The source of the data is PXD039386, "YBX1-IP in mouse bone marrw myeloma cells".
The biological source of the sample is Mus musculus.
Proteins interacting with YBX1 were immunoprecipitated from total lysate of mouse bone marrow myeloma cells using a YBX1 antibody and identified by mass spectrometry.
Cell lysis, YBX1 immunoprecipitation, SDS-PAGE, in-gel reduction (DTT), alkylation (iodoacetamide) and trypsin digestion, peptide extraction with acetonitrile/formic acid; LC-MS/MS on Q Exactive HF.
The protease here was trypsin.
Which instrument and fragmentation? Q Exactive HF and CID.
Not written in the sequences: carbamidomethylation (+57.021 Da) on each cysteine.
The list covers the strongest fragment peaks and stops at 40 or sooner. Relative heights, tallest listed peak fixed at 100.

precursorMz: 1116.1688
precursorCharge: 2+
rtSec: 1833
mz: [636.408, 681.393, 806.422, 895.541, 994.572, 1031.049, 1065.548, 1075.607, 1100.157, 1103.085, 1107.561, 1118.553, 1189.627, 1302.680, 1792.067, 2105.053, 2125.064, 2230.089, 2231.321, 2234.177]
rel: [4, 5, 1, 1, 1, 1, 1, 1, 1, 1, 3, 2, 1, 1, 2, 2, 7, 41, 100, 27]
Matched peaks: 636.408 = y6; 895.541 = y19 2+; 681.393 = b7; 1075.607 = b11; 994.572 = b21 2+; 2231.321 = precursor
Best hit: LKAEPAAPPVTPAAPALPPVVPK - low
Precursor neutral mass: 2230.323 Da